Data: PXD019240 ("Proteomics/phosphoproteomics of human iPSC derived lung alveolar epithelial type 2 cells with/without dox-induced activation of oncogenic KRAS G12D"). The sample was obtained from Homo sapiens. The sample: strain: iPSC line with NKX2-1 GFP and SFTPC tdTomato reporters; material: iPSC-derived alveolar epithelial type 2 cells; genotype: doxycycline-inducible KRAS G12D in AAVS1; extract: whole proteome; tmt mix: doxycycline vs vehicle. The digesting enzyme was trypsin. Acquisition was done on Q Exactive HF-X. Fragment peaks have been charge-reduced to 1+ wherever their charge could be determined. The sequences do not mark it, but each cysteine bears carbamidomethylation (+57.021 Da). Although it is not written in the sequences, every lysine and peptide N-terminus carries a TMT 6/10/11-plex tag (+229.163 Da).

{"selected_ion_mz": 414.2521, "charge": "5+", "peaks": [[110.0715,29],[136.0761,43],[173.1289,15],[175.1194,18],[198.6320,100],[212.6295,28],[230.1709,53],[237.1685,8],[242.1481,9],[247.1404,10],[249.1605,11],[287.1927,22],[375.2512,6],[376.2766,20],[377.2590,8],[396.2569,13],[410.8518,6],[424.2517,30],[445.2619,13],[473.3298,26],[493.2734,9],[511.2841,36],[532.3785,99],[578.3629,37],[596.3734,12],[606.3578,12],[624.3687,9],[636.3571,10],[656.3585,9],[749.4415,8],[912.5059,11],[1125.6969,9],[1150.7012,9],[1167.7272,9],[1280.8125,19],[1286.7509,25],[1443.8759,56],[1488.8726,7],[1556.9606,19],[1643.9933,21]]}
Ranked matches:
1) GHSLYLYKDKR (0.99)
Mods: only the fixed ones
Chemical formula: C87[13C]12H158N21[15N]3O23
Mass error: -0.2 ppm
Matched intensity: 65%
Backbone bonds with an ion: 8 of 10
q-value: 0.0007
Protein: Rho GTPase-activating protein 21 (ARHGAP21, Q5T5U3)
Protein's organism: Homo sapiens
Measured neutral mass: 2066.224 Da
Order not fixed by the main ion series: Y7-D9
Peaks accounted for: Imm-H (110.0715), Imm-Y (136.0761), y1 (175.1194), b2^2+ (212.6295), intact tag (230.1709), b3-H2O^2+ (247.1404), b1 (287.1927), a2 (396.2569), p-NH3^5+ (410.8518), b2 (424.2517), b3-H2O (493.2734), b3 (511.2841), y2 (532.3785), a4 (596.3734), b4-H2O (606.3578), b4 (624.3687), int YKD (636.3571), int LYKD (749.4415), y5-NH3 (1150.7012), y5 (1167.7272), y6 (1280.8125), y7 (1443.8759), y8 (1556.9606), y9 (1643.9933)